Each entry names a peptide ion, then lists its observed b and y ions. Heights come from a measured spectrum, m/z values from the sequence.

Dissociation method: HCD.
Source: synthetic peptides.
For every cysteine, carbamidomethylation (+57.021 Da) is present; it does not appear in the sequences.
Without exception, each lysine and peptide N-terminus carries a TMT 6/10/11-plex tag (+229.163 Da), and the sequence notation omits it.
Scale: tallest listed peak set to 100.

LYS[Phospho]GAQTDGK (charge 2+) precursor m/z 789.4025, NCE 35
[343.254] 50 b(1)
[376.276] 32 y(1)
[433.297] 100 y(2)
[506.318] 21 b(2)
[548.324] 12 y(3)
[649.372] 12 y(4)
[777.430] 8 y(5)
[848.468] 5 y(6)
[905.489] 18 y(7)
[1145.508] 3 b(8)

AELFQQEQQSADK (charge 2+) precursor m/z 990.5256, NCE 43
[301.207] 41 b(1)
[376.276] 63 y(1)
[430.250] 100 b(2)
[491.303] 10 y(2)
[543.334] 41 b(3)
[562.340] 7 y(3)
[649.372] 9 y(4)
[690.402] 17 b(4)
[777.430] 3 y(5)
[818.461] 10 b(5)
[905.489] 2 y(6)
[946.520] 4 b(6)
[1034.532] 2 y(7)
[1075.562] 3 b(7)
[1203.621] 1 b(8)

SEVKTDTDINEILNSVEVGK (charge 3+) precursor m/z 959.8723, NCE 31
[317.202] 3 b(1)
[376.276] 10 y(1)
[433.297] 35 y(2)
[446.245] 7 b(2)
[451.789] 4 b(4)(2+)
[502.313] 2 b(5)(2+)
[532.366] 25 y(3)
[545.313] 3 b(3)
[559.827] 41 b(6)(2+)
[610.350] 4 b(7)(2+)
[661.408] 31 y(4)
[667.864] 79 b(8)(2+)
[724.406] 15 b(9)(2+)
[760.477] 12 y(5)
[781.427] 42 b(10)(2+)
[845.949] 100 b(11)(2+)
[847.509] 16 y(6)
[880.486] 2 y(14)(2+)
[902.491] 27 b(12)(2+)
[959.033] 10 b(13)(2+)
[961.552] 20 y(7)

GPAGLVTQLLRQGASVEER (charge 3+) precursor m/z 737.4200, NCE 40
[175.119] 87 y(1)
[287.192] 32 b(1)
[304.162] 100 y(2)
[384.244] 2 b(2)
[433.204] 6 y(3)
[455.282] 11 b(3)
[512.303] 40 b(4)
[516.265] 3 y(9)(2+)
[532.273] 3 y(4)
[572.807] 3 y(10)(2+)
[619.305] 9 y(5)
[625.387] 75 b(5)
[629.349] 3 y(11)(2+)
[668.419] 12 b(11)(2+)
[690.342] 6 y(6)
[693.378] 4 y(12)(2+)
[724.456] 41 b(6)
[732.448] 3 b(12)(2+)
[743.902] 4 y(13)(2+)
[747.363] 28 y(7)
[760.959] 8 b(13)(2+)
[793.436] 4 y(14)(2+)
[796.478] 12 b(14)(2+)
[825.503] 20 b(7)
[839.994] 37 b(15)(2+)
[849.979] 3 y(15)(2+)
[875.422] 23 y(8)
[878.489] 11 y(16)(2+)
[889.528] 11 b(16)(2+)
[914.008] 6 y(17)(2+)
[953.562] 28 b(8)
[954.049] 41 b(17)(2+)
[962.534] 26 y(18)(2+)
[1018.570] 28 b(18)(2+)
[1031.523] 2 y(9)
[1066.646] 12 b(9)
[1179.730] 6 b(10)

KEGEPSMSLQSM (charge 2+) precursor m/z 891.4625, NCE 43
[150.058] 35 y(1)
[237.090] 13 y(2)
[365.149] 2 y(3)
[543.813] 100 b(6)(2+)
[587.428] 36 b(1)
[609.334] 29 b(7)(2+)
[652.850] 26 b(8)(2+)
[709.392] 2 b(9)(2+)
[716.471] 19 b(2)
[773.492] 14 b(3)
[902.535] 41 b(4)
[999.588] 4 b(5)
[1086.620] 11 b(6)
[1217.660] 4 b(7)
[1304.692] 4 b(8)

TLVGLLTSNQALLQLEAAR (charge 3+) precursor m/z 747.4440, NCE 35
[175.119] 19 y(1)
[246.156] 7 y(2)
[317.193] 19 y(3)
[331.218] 5 b(1)
[444.302] 13 b(2)
[446.236] 20 y(4)
[543.370] 24 b(3)
[559.320] 27 y(5)
[600.392] 55 b(4)
[687.378] 44 y(6)
[713.476] 100 b(5)
[800.462] 63 y(7)
[826.560] 66 b(6)
[913.547] 59 y(8)
[927.608] 24 b(7)
[984.584] 54 y(9)
[1014.640] 7 b(8)
[1112.642] 12 y(10)
[1128.683] 8 b(9)
[1226.685] 10 y(11)
[1256.741] 3 b(10)
[1313.717] 9 y(12)
[1327.778] 4 b(11)
[1414.765] 6 y(13)

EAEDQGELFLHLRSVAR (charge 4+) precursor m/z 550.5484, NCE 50
[175.119] 70 y(1)
[246.156] 8 y(2)
[280.172] 1 y(7)(3+)
[294.682] 2 y(5)(2+)
[345.224] 2 y(3)
[351.224] 6 y(6)(2+)
[359.213] 100 b(1)
[419.754] 14 y(7)(2+)
[430.250] 86 b(2)
[432.257] 21 y(4)
[476.296] 15 y(8)(2+)
[549.830] 16 y(9)(2+)
[559.292] 71 b(3)
[588.358] 2 y(5)
[606.372] 11 y(10)(2+)
[670.893] 2 y(11)(2+)
[674.319] 69 b(4)
[699.404] 5 y(12)(2+)
[701.442] 1 y(6)
[763.434] 1 y(13)(2+)
[802.378] 6 b(5)
[838.501] 3 y(7)
[859.399] 8 b(6)
[951.585] 1 y(8)
[988.442] 3 b(7)